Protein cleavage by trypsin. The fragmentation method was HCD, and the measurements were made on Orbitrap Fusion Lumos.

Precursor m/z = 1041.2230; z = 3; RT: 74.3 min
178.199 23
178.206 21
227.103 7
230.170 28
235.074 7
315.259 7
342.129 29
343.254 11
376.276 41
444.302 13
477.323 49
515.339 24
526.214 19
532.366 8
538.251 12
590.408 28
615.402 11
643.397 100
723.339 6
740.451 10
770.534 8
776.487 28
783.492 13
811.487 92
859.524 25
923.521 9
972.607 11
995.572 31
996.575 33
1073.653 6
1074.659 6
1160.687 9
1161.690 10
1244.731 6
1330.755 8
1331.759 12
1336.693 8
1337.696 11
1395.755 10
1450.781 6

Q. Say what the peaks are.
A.
* 227.103 = internal-PE
* 230.170 = cleaved tag
* 235.074 = internal-SM[Oxidation]
* 315.259 = a1
* 342.129 = internal-PED
* 343.254 = b1
* 376.276 = y1
* 444.302 = b2
* 477.323 = y2
* 515.339 = b3
* 526.214 = internal-PSPED
* 590.408 = y3
* 615.402 = a4
* 643.397 = b4
* 740.451 = b5
* 776.487 = y4
* 783.492 = a6
* 811.487 = b6
* 859.524 = y5-CH4SO
* 923.521 = y5
* 972.607 = y6-CH4SO
* 995.572 = b8
* 996.575 = b8 M+1
* 1073.653 = y7-CH4SO
* 1074.659 = y7-CH4SO M+1
* 1160.687 = y8-CH4SO
* 1161.690 = y8-CH4SO M+1
* 1336.693 = b11
* 1337.696 = b11 M+1

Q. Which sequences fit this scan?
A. [TMT6plex]-LTAQPAPSPEDLTLSM[Oxidation]STIM[Oxidation]WLTK[TMT6plex], confident, 99%

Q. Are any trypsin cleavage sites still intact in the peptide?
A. No site was missed.

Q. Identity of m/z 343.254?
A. The signal at m/z 343.254 is annotated b1: the first residue (L), charge 1+.

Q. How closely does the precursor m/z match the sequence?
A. The expected m/z is 1041.2237, making the error -0.7 ppm.